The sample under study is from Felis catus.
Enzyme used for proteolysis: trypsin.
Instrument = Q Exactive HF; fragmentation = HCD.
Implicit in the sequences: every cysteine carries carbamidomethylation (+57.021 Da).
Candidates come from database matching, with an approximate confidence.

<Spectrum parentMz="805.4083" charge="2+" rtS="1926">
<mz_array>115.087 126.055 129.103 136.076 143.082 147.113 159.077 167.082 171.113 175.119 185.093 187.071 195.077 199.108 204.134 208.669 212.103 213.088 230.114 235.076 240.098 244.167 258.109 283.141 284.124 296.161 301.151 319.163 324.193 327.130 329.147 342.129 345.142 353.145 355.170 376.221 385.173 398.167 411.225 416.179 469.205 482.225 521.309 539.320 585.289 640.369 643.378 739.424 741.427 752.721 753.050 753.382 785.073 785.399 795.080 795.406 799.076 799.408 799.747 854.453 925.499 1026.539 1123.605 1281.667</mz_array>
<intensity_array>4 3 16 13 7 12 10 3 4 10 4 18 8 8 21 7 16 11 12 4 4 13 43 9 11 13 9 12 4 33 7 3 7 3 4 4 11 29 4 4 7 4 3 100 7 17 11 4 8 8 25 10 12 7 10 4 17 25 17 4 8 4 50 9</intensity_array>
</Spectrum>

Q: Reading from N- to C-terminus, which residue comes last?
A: Lysine, symbol K.

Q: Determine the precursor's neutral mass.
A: That works out to 1608.802 Da: (m/z − 1.00728) × 2.

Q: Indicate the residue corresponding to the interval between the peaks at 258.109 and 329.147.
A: The spacing of 71.038 matches alanine (A), whose residue mass is 71.037.

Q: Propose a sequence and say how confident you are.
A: ADAASAPTADVTPPTPK (confidence 99%)

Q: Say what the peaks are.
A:
- 115.09: int AA-28
- 129.10: y1-18
- 143.08: int AA
- 147.11: y1
- 159.08: a2
- 171.11: int PT-28
- 187.07: b2
- 199.11: int PT
- 230.11: a3
- 240.10: b3-18
- 244.17: y2
- 258.11: b3
- 296.16: int TPP
- 301.15: a4
- 329.15: b4
- 345.14: int DAAS
- 385.17: int PTAD
- 398.17: b5-18
- 416.18: b5
- 469.21: b6-18
- 521.31: y5-18
- 539.32: y5
- 585.29: int PTADVT
- 640.37: y6
- 739.42: y7
- 854.45: y8
- 925.50: y9
- 1026.54: y10
- 1123.61: y11
- 1281.67: y13